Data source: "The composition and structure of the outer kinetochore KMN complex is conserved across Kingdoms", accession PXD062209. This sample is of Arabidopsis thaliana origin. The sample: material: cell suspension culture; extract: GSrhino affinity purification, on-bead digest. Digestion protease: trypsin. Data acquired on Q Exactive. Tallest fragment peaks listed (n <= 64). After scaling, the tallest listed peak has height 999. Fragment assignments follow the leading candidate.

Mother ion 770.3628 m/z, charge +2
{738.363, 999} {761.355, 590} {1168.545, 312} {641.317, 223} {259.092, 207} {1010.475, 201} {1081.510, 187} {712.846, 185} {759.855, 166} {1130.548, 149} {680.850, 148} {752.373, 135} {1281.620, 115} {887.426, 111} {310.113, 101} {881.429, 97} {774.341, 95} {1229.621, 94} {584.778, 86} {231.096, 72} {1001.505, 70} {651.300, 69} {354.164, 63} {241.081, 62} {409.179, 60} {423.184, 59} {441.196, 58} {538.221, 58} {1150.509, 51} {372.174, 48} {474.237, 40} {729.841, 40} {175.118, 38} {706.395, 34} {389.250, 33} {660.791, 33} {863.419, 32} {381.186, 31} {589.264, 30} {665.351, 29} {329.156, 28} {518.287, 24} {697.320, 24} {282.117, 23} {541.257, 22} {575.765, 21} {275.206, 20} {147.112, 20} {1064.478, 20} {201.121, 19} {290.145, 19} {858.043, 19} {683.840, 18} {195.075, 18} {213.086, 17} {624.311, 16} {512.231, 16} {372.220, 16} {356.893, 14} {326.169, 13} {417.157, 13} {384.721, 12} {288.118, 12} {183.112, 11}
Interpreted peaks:
  147.112 y1+
  275.206 y2+
  389.250 y3+
  518.287 y4+
  665.351 y5+
  881.429 y7+
  1010.475 y8+
  1081.510 y9+
  541.257 y9++
  1168.545 y10+
  584.778 y10++
  1281.620 y11+
  641.317 y11++
  259.092 b2+
  372.174 b3+
  372.220 y3-NH3+
  863.419 y7-H2O+
  1064.478 y9-NH3+
  575.765 y10-H2O++
  697.320 y12-NH3++
  241.081 b2-H2O+
  354.164 b3-H2O+
  441.196 b4-H2O+
  512.231 b5-H2O+
  231.096 a2+
  761.355 precursor-H2O++
  183.112 internal-LS-H2O
  201.121 internal-LS
  288.118 internal-SAE
  417.157 internal-SAEE
First choice: EELSAEESFENKK
Assignment confidence: 0.99
PTMs: none | Chemical formula: C65H102N16O27 | Theoretical neutral mass: 1538.7100 Da | Precursor error: +0.7 ppm | Share of listed intensity explained: 47% | Bonds covered: 10 of 12 | Neutral mass: 1538.711 Da | Order taken from the database: E7-S8